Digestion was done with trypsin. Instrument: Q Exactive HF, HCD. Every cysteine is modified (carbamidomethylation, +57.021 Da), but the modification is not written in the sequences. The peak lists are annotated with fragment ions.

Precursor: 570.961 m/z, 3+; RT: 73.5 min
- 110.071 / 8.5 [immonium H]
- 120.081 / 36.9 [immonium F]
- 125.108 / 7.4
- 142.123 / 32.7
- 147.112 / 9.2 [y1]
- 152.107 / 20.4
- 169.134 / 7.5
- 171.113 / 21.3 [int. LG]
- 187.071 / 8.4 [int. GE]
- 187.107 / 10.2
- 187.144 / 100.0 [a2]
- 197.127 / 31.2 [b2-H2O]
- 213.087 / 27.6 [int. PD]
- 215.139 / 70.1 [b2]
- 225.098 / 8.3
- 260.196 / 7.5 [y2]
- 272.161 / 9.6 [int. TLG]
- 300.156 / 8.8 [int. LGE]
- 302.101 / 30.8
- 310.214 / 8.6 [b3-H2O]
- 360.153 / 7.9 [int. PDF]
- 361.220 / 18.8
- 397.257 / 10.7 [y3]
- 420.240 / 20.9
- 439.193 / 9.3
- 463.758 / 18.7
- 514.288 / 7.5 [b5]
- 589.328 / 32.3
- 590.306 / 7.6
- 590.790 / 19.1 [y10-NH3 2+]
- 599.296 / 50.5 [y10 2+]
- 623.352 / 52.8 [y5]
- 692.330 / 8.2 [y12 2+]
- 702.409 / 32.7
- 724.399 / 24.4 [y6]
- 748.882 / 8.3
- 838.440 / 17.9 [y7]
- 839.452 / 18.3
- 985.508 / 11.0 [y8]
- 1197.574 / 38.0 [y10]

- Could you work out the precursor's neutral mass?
  (m/z − 1.00728) × 3 = 1709.861 Da.

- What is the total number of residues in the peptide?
  Its length is 15 residues.

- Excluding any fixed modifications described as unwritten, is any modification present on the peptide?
  No modifications to list.

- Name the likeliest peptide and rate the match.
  {"LTLGEPDFNTPEHIK": 0.99}

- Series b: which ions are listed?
  b2 and b5.

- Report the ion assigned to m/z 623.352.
  m/z 623.352 is identified as y5, representing the last 5 residues (PEHIK), charge 1+.